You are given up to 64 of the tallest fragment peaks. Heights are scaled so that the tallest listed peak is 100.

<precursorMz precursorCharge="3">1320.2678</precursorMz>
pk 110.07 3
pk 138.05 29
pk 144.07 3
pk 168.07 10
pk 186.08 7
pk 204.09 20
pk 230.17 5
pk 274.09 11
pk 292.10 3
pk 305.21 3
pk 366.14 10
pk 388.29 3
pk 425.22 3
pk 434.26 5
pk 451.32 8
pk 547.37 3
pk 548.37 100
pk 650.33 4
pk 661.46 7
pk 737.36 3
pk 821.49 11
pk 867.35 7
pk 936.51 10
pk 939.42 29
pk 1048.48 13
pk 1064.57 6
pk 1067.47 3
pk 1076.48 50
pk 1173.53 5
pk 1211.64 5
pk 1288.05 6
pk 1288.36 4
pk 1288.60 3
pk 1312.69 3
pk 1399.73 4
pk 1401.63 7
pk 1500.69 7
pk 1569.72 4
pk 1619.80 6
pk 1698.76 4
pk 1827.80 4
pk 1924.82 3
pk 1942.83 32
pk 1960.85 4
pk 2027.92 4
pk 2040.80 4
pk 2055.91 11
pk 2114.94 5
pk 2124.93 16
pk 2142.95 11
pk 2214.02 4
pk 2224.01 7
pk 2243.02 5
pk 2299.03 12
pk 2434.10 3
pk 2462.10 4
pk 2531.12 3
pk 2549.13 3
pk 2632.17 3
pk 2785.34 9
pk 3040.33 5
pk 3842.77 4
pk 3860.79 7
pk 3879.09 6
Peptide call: [TMTpro]-ESESSDHPPMVS[Phospho]EEDISVGYSTFQDC[Carbamidomethyl]IPK[TMTpro] (fair, 80%); else [TMTpro]-ESESSDHPPMVSEEDIS[Phospho]VGYSTFQDC[Carbamidomethyl]IPK[TMTpro] (speculative, 20%)
Precursor neutral mass: 3957.782 Da
Ion assignments (top candidate):
pk 110.07 3 (immonium H)
pk 138.05 29 (unknown)
pk 144.07 3 (unknown)
pk 168.07 10 (unknown)
pk 186.08 7 (unknown)
pk 204.09 20 (unknown)
pk 230.17 5 (unknown)
pk 274.09 11 (unknown)
pk 292.10 3 (unknown)
pk 305.21 3 (cleaved tag)
pk 366.14 10 (unknown)
pk 388.29 3 (unknown)
pk 425.22 3 (int. PPMV)
pk 434.26 5 (b1)
pk 451.32 8 (y1)
pk 547.37 3 (unknown)
pk 548.37 100 (y2)
pk 650.33 4 (b3)
pk 661.46 7 (y3)
pk 737.36 3 (b4)
pk 821.49 11 (y4)
pk 867.35 7 (unknown)
pk 936.51 10 (y5)
pk 939.42 29 (b6)
pk 1048.48 13 (a7)
pk 1064.57 6 (y6)
pk 1067.47 3 (unknown)
pk 1076.48 50 (b7)
pk 1173.53 5 (b8)
pk 1211.64 5 (y7)
pk 1288.05 6 (unknown)
pk 1288.36 4 (unknown)
pk 1288.60 3 (unknown)
pk 1312.69 3 (y8)
pk 1399.73 4 (y9)
pk 1401.63 7 (b10)
pk 1500.69 7 (b11)
pk 1569.72 4 (b12-H3PO4)
pk 1619.80 6 (y11)
pk 1698.76 4 (b13-H3PO4)
pk 1827.80 4 (b14-H3PO4)
pk 1924.82 3 (unknown)
pk 1942.83 32 (b15-H3PO4)
pk 1960.85 4 (unknown)
pk 2027.92 4 (unknown)
pk 2040.80 4 (b15)
pk 2055.91 11 (b16-H3PO4)
pk 2114.94 5 (unknown)
pk 2124.93 16 (unknown)
pk 2142.95 11 (b17-H3PO4)
pk 2214.02 4 (unknown)
pk 2224.01 7 (unknown)
pk 2243.02 5 (unknown)
pk 2299.03 12 (b19-H3PO4)
pk 2434.10 3 (unknown)
pk 2462.10 4 (b20-H3PO4)
pk 2531.12 3 (unknown)
pk 2549.13 3 (b21-H3PO4)
pk 2632.17 3 (unknown)
pk 2785.34 9 (y22-H3PO4)
pk 3040.33 5 (b25-H3PO4)
pk 3842.77 4 (unknown)
pk 3860.79 7 (unknown)
pk 3879.09 6 (unknown)

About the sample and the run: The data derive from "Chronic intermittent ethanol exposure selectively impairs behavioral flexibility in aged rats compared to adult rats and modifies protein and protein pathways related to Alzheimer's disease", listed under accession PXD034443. The sample originates from Rattus norvegicus. Recorded for this sample: material: hippocampus; time: young adult (8 weeks old at start); extract: phosphopeptide enrichment; tmt mix: ethanol gavage and water gavage rats; fraction: 10. Digestion of the proteins employed trypsin. Analysis was carried out on Q Exactive HF.